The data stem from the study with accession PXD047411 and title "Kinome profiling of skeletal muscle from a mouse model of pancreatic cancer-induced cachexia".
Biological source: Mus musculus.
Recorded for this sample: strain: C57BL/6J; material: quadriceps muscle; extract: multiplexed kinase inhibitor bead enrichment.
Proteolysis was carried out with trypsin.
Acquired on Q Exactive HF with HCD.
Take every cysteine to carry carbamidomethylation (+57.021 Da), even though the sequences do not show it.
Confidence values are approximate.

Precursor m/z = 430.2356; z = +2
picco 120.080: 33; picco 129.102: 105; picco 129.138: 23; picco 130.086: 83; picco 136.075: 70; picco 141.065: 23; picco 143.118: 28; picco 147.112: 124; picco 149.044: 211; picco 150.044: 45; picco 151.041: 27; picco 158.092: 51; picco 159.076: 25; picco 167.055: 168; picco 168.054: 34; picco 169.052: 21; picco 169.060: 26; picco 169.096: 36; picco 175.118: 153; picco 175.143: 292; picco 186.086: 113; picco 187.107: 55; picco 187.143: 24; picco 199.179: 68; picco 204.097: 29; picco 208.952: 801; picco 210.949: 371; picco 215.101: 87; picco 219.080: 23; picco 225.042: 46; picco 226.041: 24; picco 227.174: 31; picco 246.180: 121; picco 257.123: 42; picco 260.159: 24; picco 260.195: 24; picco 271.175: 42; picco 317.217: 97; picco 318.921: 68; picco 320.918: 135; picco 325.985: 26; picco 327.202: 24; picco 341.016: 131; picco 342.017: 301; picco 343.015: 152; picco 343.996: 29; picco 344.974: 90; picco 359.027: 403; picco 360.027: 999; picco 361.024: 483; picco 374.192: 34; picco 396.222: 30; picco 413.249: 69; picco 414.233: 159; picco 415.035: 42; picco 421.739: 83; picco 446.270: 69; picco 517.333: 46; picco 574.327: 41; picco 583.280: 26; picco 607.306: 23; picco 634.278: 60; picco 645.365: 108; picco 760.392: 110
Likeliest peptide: VN[Deamidated]AQTAVR
Est. probability: 75%
Competing matches: none of these (confidence 25%)
Peak assignments:
* 175.12 = y1
* 446.27 = y4
* 574.33 = y5
* 645.37 = y6
* 760.39 = y7
* 215.10 = b2
* 158.09 = y1-NH3
* 187.11 = a2